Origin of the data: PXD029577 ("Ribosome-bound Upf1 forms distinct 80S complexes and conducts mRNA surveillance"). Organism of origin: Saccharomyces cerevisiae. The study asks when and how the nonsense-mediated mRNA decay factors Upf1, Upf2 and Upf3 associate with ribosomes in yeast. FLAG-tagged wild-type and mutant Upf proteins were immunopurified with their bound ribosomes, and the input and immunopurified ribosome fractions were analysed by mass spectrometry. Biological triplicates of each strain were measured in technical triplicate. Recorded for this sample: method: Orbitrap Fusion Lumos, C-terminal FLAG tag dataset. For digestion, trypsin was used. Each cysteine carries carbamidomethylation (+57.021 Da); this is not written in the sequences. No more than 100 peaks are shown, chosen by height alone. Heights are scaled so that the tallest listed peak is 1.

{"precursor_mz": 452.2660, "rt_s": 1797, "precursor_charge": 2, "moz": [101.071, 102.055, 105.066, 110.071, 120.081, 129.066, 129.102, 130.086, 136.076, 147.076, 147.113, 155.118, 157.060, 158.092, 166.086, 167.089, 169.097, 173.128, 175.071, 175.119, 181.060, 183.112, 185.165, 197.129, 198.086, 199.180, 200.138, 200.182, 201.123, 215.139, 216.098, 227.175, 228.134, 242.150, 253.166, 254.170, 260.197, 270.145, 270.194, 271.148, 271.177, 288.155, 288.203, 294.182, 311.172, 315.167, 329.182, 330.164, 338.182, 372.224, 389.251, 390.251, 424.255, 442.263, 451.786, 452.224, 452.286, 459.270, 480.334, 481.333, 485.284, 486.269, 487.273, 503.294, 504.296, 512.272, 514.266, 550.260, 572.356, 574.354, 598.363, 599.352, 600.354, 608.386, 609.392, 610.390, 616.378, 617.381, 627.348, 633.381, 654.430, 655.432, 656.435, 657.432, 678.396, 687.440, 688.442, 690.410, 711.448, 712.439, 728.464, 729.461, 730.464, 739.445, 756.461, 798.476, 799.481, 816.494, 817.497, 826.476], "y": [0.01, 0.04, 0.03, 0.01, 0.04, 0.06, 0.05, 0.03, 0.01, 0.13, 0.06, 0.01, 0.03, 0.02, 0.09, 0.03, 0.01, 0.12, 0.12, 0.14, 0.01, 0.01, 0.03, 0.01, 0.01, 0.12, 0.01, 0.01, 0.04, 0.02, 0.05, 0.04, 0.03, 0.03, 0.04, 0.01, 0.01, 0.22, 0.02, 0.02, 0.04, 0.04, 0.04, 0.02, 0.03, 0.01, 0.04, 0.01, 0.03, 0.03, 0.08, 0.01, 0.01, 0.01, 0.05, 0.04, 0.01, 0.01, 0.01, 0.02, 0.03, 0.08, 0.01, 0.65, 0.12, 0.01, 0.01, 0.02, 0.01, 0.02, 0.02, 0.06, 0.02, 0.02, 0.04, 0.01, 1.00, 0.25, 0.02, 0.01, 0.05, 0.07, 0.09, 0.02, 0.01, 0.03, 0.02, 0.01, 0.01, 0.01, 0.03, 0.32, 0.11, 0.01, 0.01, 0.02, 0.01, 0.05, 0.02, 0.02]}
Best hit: SSIINTLR - almost certain
Modifications: none | Formula: C38H70N12O13 | Calculated monoisotopic mass: 902.5185 Da | Intensity explained: 75% | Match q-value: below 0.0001 | Source protein: Nucleolar GTP-binding protein 2 (NOG2, P53742) | Location: 329-336 | Protein's organism: Saccharomyces cerevisiae | Observed mass: 902.517 Da
Peaks accounted for:
m/z 175.119: y1
m/z 288.203: y2
m/z 389.251: y3
m/z 503.294: y4
m/z 616.378: y5
m/z 729.461: y6
m/z 816.494: y7
m/z 175.071: b2
m/z 288.155: b3
m/z 158.092: y1-NH3
m/z 270.194: y2-H2O
m/z 271.177: y2-NH3
m/z 372.224: y3-NH3
m/z 485.284: y4-H2O
m/z 486.269: y4-NH3
m/z 598.363: y5-H2O
m/z 599.352: y5-NH3
m/z 711.448: y6-H2O
m/z 712.439: y6-NH3
m/z 798.476: y7-H2O
m/z 157.060: b2-H2O
m/z 270.145: b3-H2O
m/z 147.076: a2
m/z 173.128: internal SI-CO
m/z 183.112: internal SI-H2O
m/z 197.129: internal TL-H2O
m/z 198.086: internal NT-H2O
m/z 199.180: internal II-CO
m/z 200.138: internal IN-CO
m/z 201.123: internal SI
m/z 215.139: internal TL
m/z 216.098: internal NT
m/z 227.175: internal II
m/z 228.134: internal IN
m/z 311.172: internal INT-H2O
m/z 329.182: internal INT
m/z 442.263: internal IINT
m/z 200.182: internal II-CO iso1
m/z 271.148: b3-H2O iso1
m/z 390.251: y3 iso1
m/z 487.273: y4-NH3 iso1
m/z 504.296: y4 iso1
m/z 600.354: y5-NH3 iso1
m/z 617.381: y5 iso1
m/z 730.464: y6 iso1
m/z 799.481: y7-H2O iso1
m/z 817.497: y7 iso1